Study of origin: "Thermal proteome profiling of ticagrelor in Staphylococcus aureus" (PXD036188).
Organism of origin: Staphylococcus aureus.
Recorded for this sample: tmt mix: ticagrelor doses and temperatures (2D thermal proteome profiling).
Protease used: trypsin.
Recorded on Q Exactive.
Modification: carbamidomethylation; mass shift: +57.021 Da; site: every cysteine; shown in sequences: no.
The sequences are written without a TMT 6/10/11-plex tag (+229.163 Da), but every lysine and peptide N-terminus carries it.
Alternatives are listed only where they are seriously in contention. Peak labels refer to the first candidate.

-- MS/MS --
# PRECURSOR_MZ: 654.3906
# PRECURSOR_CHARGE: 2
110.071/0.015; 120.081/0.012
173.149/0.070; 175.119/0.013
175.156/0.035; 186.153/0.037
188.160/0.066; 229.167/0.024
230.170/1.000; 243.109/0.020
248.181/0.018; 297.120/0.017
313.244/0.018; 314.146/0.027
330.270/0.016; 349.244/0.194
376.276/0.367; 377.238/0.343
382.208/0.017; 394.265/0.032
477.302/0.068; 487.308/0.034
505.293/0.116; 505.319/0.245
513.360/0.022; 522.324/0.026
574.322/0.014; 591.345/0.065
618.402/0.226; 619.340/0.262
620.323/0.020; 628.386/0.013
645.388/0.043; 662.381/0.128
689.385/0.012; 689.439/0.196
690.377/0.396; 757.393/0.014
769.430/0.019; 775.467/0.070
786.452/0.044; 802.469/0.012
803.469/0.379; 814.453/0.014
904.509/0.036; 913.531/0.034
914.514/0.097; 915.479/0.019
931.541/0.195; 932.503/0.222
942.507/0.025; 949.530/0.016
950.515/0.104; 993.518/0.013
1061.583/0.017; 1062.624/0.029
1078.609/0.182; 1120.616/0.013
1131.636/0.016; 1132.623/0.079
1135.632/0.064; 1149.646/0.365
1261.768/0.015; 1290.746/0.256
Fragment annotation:
376.28 → y1
505.32 → y2
618.40 → y3
689.44 → y4
931.54 → y6
377.24 → b1
505.29 → b2
619.34 → b3
690.38 → b4
932.50 → b6
487.31 → y2-H2O
786.45 → y5-NH3
913.53 → y6-H2O
914.51 → y6-NH3
915.48 → b6-NH3
349.24 → a1
477.30 → a2
591.35 → a3
662.38 → a4
904.51 → a6
645.39 → parent-H2O 2+
243.11 → internal QN
314.15 → internal QNA
120.08 → immonium F
230.17 → whole tag
Rank 1: FQNAIEK (99%)
Share of listed intensity explained: 67%; Backbone bonds with an ion: 6 of 6